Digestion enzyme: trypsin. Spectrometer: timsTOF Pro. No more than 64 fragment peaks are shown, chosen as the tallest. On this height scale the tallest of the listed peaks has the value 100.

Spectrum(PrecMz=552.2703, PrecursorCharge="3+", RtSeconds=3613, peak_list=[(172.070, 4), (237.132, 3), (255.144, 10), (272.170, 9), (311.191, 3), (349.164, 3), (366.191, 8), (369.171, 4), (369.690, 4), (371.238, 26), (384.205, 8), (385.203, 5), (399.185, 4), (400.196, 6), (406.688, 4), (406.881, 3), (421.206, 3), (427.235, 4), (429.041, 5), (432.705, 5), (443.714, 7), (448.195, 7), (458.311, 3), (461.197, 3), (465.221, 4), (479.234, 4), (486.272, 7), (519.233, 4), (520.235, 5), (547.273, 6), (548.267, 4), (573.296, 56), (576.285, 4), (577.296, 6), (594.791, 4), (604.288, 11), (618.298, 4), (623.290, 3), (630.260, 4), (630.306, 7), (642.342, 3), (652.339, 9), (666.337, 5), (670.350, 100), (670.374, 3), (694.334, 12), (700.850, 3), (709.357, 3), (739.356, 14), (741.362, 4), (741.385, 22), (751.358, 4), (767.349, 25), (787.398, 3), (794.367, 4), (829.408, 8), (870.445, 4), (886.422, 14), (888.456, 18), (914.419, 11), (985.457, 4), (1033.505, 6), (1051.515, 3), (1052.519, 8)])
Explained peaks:
- int. VH, 237.132
- y2-NH3, 255.144
- y2, 272.170
- y3, 371.238
- int. FVH, 384.205
- int. PSDV, 399.185
- int. VHY, 400.196
- int. HYF, 448.195
- y4, 486.272
- int. HYFA, 519.233
- y5, 573.296
- y10 2+, 594.791
- b5, 604.288
- y6-H2O, 652.339
- y6, 670.350
- a6, 739.356
- y7, 741.385
- b6, 767.349
- y8-H2O, 870.445
- a7, 886.422
- y8, 888.456
- b7, 914.419
- b8, 985.457
- y9-H2O, 1033.505
- y9, 1051.515
ID: GYFVHYFAPSDVPR - 99%
Monoisotopic mass: 1653.7940 Da
Error: -3.0 ppm
Share of listed intensity explained: 68%
Backbone bonds with an ion: 9 of 13
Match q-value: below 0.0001
Observed mass: 1653.789 Da